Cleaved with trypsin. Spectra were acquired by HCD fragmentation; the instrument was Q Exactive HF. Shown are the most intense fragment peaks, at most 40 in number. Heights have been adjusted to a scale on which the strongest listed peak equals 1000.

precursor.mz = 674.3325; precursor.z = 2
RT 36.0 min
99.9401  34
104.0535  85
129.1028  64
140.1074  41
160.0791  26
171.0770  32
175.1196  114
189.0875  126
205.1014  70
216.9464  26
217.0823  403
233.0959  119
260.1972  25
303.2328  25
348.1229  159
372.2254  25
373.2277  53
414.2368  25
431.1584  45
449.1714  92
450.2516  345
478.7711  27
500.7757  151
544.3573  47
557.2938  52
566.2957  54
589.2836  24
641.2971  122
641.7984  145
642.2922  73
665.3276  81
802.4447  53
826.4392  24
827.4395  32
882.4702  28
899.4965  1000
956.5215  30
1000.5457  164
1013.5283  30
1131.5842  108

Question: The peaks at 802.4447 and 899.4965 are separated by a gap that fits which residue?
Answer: Spacing 97.0518 -> proline (P), residue mass 97.0528.

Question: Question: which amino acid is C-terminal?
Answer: Arginine (R).

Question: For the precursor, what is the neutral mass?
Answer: Take the m/z, subtract 1.00728, multiply what remains by 2, and you get 1346.650 Da.

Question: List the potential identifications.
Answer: SEMTPEELQKR (99%)

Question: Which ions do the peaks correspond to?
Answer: 104.0535 [imm. M], 175.1196 [y1], 189.0875 [a2], 205.1014 [internal MT-28], 217.0823 [b2], 233.0959 [internal MT], 348.1229 [b3], 431.1584 [b4-18], 449.1714 [b4], 450.2516 [y7^2], 500.7757 [y8^2], 544.3573 [y4], 557.2938 [y9-18^2], 566.2957 [y9^2], 665.3276 [precursor-18^2], 802.4447 [y6], 882.4702 [y7-17], 899.4965 [y7], 1000.5457 [y8], 1131.5842 [y9]